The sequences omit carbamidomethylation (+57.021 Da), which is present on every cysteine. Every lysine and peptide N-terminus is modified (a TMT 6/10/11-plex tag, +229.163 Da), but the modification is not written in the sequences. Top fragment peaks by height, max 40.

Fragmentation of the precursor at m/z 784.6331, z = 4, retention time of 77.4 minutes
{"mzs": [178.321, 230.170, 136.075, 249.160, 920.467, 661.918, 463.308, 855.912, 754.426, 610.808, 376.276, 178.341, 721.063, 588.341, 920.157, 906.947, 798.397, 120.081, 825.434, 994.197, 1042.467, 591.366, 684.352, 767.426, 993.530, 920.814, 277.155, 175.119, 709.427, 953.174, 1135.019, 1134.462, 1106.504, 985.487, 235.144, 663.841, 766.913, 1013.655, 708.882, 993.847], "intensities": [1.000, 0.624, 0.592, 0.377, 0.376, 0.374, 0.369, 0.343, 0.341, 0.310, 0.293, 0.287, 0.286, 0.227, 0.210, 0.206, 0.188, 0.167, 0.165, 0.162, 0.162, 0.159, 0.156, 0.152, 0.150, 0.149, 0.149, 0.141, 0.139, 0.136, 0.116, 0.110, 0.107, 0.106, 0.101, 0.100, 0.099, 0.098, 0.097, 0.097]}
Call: EAQRDYLDFLDDEEDQGIYQSK
Reliability: near certain
Mods: only the fixed ones; Elemental formula: C131[13C]8H209N31[15N]2O49; Monoisotopic mass: 3134.5086 Da; Error: -1.7 ppm; Matched intensity: 39%; Taxon: Homo sapiens; Precursor neutral mass: 3134.503 Da; Stretches of unproven order: E1-D8, F9-D11, E13-D15, G17-I18
Explained peaks:
F immonium 120.081
Y immonium 136.075
whole tag 230.170
y1 376.276
y2 463.308
y3 591.366
b8(2+) 610.808
y4 754.426
b11(2+) 798.397
b12(2+) 855.912
b15(2+) 1042.467
b16(2+) 1106.504

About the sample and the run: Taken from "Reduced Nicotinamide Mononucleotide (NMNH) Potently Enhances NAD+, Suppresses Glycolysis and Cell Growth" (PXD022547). Organism(s): Homo sapiens. Peptides were produced with trypsin as the protease. MS/MS on Orbitrap Fusion Lumos, fragmentation by HCD.